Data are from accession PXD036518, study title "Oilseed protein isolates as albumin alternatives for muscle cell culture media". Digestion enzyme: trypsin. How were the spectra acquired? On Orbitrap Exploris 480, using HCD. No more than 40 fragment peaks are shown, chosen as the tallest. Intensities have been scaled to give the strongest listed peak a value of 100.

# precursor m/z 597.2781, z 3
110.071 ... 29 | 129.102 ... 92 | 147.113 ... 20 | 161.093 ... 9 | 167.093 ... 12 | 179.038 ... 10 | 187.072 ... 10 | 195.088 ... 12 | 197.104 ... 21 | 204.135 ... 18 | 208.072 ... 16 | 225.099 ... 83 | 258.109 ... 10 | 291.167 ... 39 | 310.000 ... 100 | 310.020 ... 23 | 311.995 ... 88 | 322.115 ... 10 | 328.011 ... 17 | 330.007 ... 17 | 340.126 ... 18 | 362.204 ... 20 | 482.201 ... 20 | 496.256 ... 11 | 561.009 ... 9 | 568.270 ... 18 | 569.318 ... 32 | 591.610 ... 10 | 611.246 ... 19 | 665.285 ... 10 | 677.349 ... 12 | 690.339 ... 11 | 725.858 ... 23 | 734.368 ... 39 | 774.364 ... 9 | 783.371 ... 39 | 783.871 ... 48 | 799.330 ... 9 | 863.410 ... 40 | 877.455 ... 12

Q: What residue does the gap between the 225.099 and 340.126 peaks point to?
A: gap=115.027; residue=aspartate (D); residue mass=115.027

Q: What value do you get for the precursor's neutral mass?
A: The expression (m/z − 1.00728) × 3 evaluates to 1788.812 Da.

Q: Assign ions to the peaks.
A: 147.113 -> y1 +K, 204.135 -> y2 +G, 291.167 -> y3 +S, 362.204 -> y4 +A, 677.349 -> y7 +SEV, 734.368 -> y8 +G, 863.410 -> y9 +E, 496.256 -> y10 2+ +K, 690.339 -> y14 2+, 725.858 -> y15 2+ +A, 783.371 -> y16 2+ +D, 568.270 -> y17 3+ +H, 225.099 -> b2 +SH, 340.126 -> b3 +D, 482.201 -> b5 +AA, 611.246 -> b6 +E, 799.330 -> b8 +ST, 665.285 -> b13 2+, 129.102 -> y1-H2O, 774.364 -> y16-H2O 2+, 322.115 -> b3-H2O, 197.104 -> a2, 591.610 -> precursor-NH3 3+, 187.072 -> internal-DA, 258.109 -> internal-DAA, 110.071 -> imm. H, 783.871 -> y16 2+ M+1

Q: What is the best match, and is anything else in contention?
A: SHDAAESTKEGSEVASGK (0.99)